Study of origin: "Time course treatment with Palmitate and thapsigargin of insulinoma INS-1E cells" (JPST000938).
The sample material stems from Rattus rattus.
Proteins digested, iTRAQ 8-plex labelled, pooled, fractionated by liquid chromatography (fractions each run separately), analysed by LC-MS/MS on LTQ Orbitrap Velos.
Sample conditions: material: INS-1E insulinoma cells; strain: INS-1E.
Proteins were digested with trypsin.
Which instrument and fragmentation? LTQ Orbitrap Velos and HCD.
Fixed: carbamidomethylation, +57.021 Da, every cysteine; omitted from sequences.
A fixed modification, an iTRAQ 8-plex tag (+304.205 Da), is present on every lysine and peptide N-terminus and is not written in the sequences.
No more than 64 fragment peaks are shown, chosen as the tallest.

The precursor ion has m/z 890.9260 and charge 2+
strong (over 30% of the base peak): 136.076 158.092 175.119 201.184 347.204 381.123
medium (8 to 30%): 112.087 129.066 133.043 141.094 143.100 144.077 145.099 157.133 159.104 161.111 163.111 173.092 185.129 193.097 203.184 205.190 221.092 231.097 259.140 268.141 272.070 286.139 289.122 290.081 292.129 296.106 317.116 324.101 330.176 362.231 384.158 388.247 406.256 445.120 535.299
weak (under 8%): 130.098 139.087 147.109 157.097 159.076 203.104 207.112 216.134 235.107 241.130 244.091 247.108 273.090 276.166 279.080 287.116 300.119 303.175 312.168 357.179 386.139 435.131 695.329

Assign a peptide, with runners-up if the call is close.
1. TECYGYALGDATR	99%

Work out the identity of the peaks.
112.087: imm(R-NH3)
133.043: imm(C(cam))
136.076: imm(Y)
158.092: y1-NH3
175.119: y1
244.091: GDA internal
259.140: y2-NH3
276.166: y2
286.139: LGD internal
292.129: GYA internal
330.176: y3-NH3
347.204: y3
357.179: ALGD internal
381.123: CYG internal
384.158: YGY internal
406.256: b1
535.299: b2
695.329: b3

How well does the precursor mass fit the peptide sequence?
The deviation from the calculated m/z of 890.9275 is -1.7 ppm.

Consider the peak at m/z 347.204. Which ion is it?
The identity of the m/z 347.204 peak is y3: the last 3 residues (ATR), charge 1+.